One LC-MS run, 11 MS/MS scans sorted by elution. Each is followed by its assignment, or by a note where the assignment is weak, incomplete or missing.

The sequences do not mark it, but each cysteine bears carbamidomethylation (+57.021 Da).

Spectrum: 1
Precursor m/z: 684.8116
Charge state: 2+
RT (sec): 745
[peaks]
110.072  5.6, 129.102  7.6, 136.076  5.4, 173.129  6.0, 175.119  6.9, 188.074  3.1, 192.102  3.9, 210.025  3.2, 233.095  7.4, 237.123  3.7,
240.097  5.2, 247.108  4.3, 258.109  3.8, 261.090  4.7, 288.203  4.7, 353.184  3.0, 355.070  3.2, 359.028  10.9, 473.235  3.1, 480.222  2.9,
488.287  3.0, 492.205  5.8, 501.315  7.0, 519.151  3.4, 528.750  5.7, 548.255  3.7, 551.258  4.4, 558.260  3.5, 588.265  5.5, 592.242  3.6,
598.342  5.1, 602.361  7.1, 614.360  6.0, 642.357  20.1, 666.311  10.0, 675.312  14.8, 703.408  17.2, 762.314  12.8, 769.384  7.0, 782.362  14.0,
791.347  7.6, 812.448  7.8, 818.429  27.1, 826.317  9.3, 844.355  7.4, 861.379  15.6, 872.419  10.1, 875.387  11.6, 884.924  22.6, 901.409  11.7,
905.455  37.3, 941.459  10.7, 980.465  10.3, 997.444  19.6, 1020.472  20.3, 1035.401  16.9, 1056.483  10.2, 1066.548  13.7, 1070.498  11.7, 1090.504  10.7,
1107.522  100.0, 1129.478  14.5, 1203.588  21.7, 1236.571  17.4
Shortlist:
#1 MESDSDTTAAALR as its M+1 isotope (confidence 0.99)
Annotation: 1107.522 [y11], 818.429 [y8], 1236.571 [y12], 703.408 [y7], 675.312 [precursor-H2O++], 1090.504 [y11-NH3], 233.095 [a2], 602.361 [y6], 501.315 [y5], 175.119 [y1], 288.203 [y2], 261.090 [b2]

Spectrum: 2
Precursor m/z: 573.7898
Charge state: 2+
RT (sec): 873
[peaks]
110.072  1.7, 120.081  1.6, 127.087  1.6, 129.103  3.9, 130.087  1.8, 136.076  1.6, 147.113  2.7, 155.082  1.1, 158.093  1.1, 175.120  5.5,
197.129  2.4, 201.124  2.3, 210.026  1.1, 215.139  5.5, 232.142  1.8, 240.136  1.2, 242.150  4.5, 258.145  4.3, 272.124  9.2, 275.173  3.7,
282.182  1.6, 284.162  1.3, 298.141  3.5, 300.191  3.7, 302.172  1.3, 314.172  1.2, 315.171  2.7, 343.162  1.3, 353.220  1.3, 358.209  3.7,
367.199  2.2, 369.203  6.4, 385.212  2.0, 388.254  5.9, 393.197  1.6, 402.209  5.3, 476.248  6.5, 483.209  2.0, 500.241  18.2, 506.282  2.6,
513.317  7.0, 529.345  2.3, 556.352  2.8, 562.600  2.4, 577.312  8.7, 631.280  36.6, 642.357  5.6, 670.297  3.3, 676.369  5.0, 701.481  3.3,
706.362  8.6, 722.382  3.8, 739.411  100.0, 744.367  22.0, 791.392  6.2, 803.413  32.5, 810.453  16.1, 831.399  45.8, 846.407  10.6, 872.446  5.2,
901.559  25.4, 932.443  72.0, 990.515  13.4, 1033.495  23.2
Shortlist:
#1 GDVAPEALAM(ox)R as its M+1 isotope (confidence 0.80)
#2 something else (confidence 0.20)
Annotation: 739.411 [y7-CH4SO], 803.413 [y7], 810.453 [y8-CH4SO], 272.124 [b3], 577.312 [y5], 706.362 [y6], 513.317 [y5-CH4SO], 642.357 [y6-CH4SO], 175.120 [y1], 402.209 [y7++], 506.282 [y4], 393.197 [y3], 343.162 [b4], 158.093 [y1-NH3]

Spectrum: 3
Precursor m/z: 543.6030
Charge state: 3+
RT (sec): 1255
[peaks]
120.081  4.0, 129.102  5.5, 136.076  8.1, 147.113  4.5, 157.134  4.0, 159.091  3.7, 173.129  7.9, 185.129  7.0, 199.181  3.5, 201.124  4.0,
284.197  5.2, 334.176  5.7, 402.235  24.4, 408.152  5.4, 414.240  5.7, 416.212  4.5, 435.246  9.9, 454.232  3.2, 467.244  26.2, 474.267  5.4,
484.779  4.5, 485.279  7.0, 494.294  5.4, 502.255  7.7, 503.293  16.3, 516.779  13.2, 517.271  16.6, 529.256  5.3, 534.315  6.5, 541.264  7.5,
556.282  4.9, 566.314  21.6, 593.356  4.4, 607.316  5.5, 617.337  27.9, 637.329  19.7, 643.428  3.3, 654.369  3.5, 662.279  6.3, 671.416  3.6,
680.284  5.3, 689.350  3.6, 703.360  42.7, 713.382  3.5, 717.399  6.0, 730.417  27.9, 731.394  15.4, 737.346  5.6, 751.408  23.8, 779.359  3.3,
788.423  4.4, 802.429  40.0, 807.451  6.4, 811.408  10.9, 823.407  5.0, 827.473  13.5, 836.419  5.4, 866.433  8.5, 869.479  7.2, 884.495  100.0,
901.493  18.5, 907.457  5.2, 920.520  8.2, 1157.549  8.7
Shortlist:
#1 ANWVSYAVAHHMNK as its M+1 isotope (confidence 0.60)
#2 AN(deam)WVSYAVAHHMNK (confidence 0.10)
#3 something else (confidence 0.30)
Annotation for the leading candidate: 1157.549 [y10], 136.076 [imm. Y], 541.264 [b10-H2O++], 737.346 [y6], 129.102 [y1-H2O], 836.419 [y7], 529.256 [y4], 907.457 [y8], 147.113 [y1], 159.091 [imm. W], 454.232 [y8++]

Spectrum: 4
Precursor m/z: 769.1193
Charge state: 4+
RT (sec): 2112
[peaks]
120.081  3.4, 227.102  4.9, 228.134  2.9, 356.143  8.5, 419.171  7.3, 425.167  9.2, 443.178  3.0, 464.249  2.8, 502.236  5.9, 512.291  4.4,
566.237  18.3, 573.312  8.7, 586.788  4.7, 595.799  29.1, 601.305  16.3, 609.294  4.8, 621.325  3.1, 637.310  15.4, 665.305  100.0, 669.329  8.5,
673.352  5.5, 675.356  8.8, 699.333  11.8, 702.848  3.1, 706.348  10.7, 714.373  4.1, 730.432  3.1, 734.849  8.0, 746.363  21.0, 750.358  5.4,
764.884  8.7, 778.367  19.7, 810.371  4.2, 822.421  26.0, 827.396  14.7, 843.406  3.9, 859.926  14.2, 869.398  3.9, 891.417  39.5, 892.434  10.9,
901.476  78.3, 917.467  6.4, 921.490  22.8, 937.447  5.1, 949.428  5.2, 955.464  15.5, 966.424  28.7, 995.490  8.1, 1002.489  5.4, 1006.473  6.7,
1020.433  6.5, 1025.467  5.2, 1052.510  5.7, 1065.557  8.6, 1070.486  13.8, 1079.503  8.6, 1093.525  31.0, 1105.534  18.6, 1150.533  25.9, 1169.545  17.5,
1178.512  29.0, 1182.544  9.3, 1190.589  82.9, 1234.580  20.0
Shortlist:
#1 RM(ox)DFVPEESALNLSAVEVDKDTMAM(diox)VK (confidence 0.25)
#2 RM(ox)DFVPEESALNLSAVEVDKDTM(diox)AMVK (confidence 0.15)
#3 something else (confidence 0.60)
Annotation for the leading candidate: 665.305 [b5], 891.417 [b7], 1178.512 [b10], 778.367 [y14++], 566.237 [b4], 1169.545 [y10], 601.305 [b5-CH4SO], 955.464 [y8], 637.310 [b11-H2O++], 827.396 [b7-CH4SO], 1070.486 [y9], 699.333 [y12++], 356.143 [internal-PEE], 734.849 [y13++], 419.171 [b3], 1020.433 [b8], 502.236 [b4-CH4SO], 1002.489 [b18++], 937.447 [y8-H2O], 120.081 [imm. F], 443.178 [internal-PEES]

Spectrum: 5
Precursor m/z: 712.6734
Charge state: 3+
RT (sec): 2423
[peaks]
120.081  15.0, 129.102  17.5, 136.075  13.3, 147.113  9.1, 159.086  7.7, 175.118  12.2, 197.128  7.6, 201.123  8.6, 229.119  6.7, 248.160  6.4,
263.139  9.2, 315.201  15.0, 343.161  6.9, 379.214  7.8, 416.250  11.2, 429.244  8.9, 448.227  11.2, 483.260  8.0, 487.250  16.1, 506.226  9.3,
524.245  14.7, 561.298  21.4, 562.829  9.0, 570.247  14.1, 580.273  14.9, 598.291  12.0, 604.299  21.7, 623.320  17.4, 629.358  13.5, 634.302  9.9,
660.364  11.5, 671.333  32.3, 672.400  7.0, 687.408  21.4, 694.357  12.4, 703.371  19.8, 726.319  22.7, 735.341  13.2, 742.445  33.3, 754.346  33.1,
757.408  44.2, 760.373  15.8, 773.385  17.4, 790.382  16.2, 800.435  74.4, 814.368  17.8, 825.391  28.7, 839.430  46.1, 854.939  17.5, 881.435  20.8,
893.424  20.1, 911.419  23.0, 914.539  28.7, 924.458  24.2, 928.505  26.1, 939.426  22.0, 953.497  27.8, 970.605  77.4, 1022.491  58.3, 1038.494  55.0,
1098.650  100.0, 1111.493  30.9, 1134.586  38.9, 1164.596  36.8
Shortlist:
#1 ALMGFNPEDIDSSPVVNNSK as its M+2 isotope (confidence 0.85)
#2 something else (confidence 0.15)
Annotation: 561.298 [y5], 129.102 [y1-H2O], 120.081 [imm. F], 660.364 [y6], 634.302 [b6], 147.113 [y1], 379.214 [y7++]

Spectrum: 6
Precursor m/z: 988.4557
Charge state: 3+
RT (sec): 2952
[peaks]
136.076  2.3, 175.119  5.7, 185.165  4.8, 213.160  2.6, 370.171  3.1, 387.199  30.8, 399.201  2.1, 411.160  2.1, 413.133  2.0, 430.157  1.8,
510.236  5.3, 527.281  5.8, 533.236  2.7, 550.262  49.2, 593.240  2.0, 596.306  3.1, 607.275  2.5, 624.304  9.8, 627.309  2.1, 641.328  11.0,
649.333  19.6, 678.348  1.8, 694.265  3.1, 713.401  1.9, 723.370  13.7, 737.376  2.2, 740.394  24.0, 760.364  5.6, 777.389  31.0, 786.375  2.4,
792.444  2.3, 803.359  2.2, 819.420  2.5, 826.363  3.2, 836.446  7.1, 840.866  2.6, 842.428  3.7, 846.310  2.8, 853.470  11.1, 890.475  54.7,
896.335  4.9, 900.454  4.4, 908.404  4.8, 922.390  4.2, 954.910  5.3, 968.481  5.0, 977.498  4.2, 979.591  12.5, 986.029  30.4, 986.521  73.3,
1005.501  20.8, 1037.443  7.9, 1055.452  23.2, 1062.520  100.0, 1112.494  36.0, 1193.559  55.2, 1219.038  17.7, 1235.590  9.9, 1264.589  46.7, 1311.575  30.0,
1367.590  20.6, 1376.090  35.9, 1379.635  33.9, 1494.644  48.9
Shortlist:
#1 VIENANVIMATYQDDAMGDIQVYPDR plus a sodium ion in place of a proton (+21.982 Da), site not determined (confidence 0.90)
Annotation: 1062.520 [y9], 1193.559 [y10], 890.475 [y7], 550.262 [y4], 1264.589 [y11], 1112.494 [y19++], 1376.090 [y24++], 1379.635 [y12], 777.389 [y6], 387.199 [y3], 1311.575 [y23++], 740.394 [b7], 1005.501 [y8], 1367.590 [y24-NH3++], 649.333 [y5], 1219.038 [y21++], 723.370 [b7-NH3], 853.470 [b8], 641.328 [b6], 624.304 [b6-NH3], 836.446 [b8-NH3], 527.281 [b5], 175.119 [y1], 760.364 [y6-NH3], 954.910 [y16++], 185.165 [a2], 370.171 [y3-NH3], 533.236 [y4-NH3], 213.160 [b2], 136.076 [imm. Y], 399.201 [internal-NANV]

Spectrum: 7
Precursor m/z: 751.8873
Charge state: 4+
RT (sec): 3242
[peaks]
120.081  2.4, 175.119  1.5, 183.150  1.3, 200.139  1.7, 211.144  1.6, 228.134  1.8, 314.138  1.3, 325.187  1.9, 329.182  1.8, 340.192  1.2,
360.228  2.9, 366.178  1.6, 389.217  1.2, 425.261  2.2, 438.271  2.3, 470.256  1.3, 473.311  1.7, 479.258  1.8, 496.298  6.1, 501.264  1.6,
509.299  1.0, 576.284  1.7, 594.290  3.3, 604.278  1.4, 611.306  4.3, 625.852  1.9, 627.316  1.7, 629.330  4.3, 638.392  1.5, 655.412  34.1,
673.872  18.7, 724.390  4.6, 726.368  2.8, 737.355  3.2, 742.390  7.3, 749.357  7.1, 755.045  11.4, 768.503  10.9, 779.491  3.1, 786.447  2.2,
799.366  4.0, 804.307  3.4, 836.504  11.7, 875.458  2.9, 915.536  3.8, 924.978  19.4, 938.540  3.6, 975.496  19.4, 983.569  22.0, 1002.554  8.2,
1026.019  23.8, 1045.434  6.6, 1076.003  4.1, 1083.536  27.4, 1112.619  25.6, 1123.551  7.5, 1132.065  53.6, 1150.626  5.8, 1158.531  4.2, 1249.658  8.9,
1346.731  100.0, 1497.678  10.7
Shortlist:
#1 AGATTLNIPDTTGW(diox)NLPHEFGGLIAHLR (confidence 0.85)
#2 something else (confidence 0.15)
Annotation: 1346.731 [y12], 1132.065 [y20++], 1083.536 [y19++], 1112.619 [y10], 1026.019 [y18++], 983.569 [y9], 975.496 [y17++], 924.978 [y16++], 673.872 [y12++], 836.504 [y8], 755.045 [y20+++], 1249.658 [y11], 1123.551 [y20-NH3++], 496.298 [y4], 724.390 [b8-H2O], 611.306 [b7-H2O], 629.330 [b7], 1076.003 [b20-H2O++], 779.491 [y7], 120.081 [imm. F], 438.271 [internal-LNIP], 425.261 [y3], 325.187 [internal-NIP], 329.182 [internal-TLN], 228.134 [internal-LN], 200.139 [internal-LN-CO], 211.144 [internal-IP], 175.119 [y1], 183.150 [internal-IP-CO]

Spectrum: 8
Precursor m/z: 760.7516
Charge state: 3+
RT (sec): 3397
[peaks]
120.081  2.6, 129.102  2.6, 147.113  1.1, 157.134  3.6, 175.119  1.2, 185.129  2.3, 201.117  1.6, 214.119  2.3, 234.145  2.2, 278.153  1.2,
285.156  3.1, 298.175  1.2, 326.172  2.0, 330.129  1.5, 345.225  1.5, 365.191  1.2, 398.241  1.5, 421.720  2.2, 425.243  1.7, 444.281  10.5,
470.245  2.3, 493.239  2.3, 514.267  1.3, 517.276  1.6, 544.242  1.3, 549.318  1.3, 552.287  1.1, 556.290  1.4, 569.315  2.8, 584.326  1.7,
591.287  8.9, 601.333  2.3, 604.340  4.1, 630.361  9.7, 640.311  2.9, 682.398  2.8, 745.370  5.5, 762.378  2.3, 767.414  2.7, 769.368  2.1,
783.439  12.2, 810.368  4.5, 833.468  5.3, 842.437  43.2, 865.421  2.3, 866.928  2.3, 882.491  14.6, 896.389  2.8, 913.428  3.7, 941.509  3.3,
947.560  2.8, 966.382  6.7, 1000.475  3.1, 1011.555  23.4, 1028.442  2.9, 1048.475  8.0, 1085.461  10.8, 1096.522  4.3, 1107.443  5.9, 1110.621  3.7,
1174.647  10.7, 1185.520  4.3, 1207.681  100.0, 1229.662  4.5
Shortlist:
#1 AAAAILEEFGVPVEVTIVSAHR as its M+1 isotope (confidence 0.99)
Annotation: 1207.681 [y11], 1011.555 [y9], 783.439 [y7], 604.340 [y11++], 1110.621 [y10], 157.134 [internal-AI-CO], 941.509 [y17++], 285.156 [b4], 569.315 [y5], 682.398 [y6], 120.081 [imm. F], 214.119 [b3], 185.129 [internal-AI], 470.245 [y4], 326.172 [internal-PVE], 398.241 [b5], 175.119 [y1], 552.287 [y5-NH3]

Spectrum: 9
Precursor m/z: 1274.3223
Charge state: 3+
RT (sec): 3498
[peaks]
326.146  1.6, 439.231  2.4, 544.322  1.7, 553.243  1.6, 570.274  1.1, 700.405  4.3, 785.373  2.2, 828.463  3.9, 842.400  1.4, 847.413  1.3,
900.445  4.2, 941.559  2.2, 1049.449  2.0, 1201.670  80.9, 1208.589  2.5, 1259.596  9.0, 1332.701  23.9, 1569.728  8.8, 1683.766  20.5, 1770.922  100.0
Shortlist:
#1 YFNPIGAHPSGEIGENPVGIPNNLMPYIQGVALGQR as its M+1 isotope (confidence 0.90)
Annotation: 1770.922 [y16], 1201.670 [y11], 1332.701 [y12], 1683.766 [b16], 1569.728 [b15], 700.405 [y7], 900.445 [b8], 828.463 [y8], 439.231 [internal-IPNN], 785.373 [b15++], 941.559 [y9], 544.322 [y5], 326.146 [internal-PNN], 842.400 [b16++], 570.274 [internal-PNNLM]

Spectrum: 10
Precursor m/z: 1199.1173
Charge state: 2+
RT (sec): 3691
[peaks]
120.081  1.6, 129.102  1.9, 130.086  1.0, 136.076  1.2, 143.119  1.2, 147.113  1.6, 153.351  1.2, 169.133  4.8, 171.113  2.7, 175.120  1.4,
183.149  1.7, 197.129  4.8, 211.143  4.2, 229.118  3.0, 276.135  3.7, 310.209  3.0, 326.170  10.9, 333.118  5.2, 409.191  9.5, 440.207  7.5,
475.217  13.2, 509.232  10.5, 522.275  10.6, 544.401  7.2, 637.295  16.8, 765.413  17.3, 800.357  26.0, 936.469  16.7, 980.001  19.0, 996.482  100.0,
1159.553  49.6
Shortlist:
#1 AVLPVENSLGGSIYPVYDLMMK as its M+1 isotope (confidence 0.90)
Annotation: 996.482 [y8], 1159.553 [y9], 800.357 [y6], 637.295 [y5], 475.217 [internal-PVYD], 326.170 [internal-PVE], 522.275 [y4], 409.191 [y3], 169.133 [internal-PV-CO], 197.129 [internal-PV], 211.143 [internal-LP], 229.118 [internal-VE], 310.209 [internal-VLP], 171.113 [b2], 129.102 [y1-H2O], 183.149 [internal-LP-CO], 147.113 [y1], 136.076 [imm. Y], 143.119 [a2], 130.086 [y1-NH3]

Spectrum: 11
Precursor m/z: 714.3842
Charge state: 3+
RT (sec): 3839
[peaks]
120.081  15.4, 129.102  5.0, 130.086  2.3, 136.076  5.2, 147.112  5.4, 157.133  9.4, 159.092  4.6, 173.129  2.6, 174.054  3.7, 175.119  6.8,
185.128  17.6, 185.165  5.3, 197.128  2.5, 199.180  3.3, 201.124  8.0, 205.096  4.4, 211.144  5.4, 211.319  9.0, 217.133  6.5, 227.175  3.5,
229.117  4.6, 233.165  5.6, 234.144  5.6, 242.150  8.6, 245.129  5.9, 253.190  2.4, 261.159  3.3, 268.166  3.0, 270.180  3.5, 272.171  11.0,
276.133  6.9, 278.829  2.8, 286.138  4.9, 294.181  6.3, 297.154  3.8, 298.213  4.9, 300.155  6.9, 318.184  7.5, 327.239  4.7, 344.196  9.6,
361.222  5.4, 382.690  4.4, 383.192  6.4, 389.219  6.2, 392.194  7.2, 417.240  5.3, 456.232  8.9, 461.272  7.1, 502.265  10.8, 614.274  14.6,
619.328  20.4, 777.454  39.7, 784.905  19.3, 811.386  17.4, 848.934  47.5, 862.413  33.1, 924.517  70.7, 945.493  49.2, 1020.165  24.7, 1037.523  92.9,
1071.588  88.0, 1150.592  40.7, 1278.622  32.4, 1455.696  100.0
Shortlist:
#1 IALFGALSW(diox)ILYRADGQSK (confidence 0.40)
#2 something else (confidence 0.60)
Annotation: 945.493 [b17-H2O++], 848.934 [y15++], 784.905 [y13++], 185.128 [b2], 120.081 [imm. F], 344.196 [y3-H2O], 157.133 [a2], 242.150 [internal-GAL], 276.133 [internal-FGA], 389.219 [internal-ALFG], 234.144 [y2], 147.112 [y1], 136.076 [imm. Y], 129.102 [y1-H2O], 298.213 [b3], 159.092 [imm. W], 130.086 [y1-NH3]

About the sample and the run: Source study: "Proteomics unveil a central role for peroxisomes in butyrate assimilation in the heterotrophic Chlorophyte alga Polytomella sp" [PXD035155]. The biological material was derived from Polytomella sp. SAG 198.80. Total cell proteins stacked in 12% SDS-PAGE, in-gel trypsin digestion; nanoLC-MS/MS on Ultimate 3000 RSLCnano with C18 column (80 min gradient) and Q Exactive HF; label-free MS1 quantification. The sample: strain: SAG 198.80; material: cells; medium: HBP medium with butyrate (1 gC/L); time: exponential growth phase. Proteins were cut into peptides with trypsin. Source instrument: Q Exactive HF.